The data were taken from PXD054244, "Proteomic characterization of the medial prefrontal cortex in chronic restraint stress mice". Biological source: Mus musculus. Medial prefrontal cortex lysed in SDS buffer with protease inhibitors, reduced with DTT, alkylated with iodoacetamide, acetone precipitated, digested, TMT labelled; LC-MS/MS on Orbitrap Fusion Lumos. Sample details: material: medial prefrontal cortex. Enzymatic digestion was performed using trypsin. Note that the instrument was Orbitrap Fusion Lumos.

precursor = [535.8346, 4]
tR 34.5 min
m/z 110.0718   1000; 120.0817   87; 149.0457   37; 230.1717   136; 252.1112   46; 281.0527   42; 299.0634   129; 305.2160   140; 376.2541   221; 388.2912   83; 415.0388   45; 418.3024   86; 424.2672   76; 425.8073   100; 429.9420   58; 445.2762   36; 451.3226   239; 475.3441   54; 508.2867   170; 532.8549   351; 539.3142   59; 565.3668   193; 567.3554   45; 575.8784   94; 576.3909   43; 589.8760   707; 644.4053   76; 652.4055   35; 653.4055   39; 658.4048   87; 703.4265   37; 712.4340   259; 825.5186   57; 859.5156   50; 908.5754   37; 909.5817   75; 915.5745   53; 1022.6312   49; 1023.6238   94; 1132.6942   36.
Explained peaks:
- 451.32: y1 +K[TMTpro]
- 565.37: y2 +N
- 712.43: y3 +F
- 825.52: y4 +L
- 418.30: b1 +[TMTpro]-I
- 425.81: b2++ +K[TMTpro]
- 475.34: b3++ +V
- 532.85: b4++ +D
- 589.88: b5++ +N
- 658.40: b6++ +H
- 252.11: internal-NH
- 110.07: Imm-H
- 120.08: Imm-F
- 305.22: tag ion
Candidate: [TMTpro]-IK[TMTpro]VDNHLFNK[TMTpro], high, 99%
Modifications: a TMTpro tag on the N-terminus, a TMTpro tag on K2 and a TMTpro tag on K10; Elemental formula: C80[13C]21H165N19[15N]6O24; Mass error: +5.0 ppm; Share of listed intensity explained: 65%; Measured neutral mass: 2139.309 Da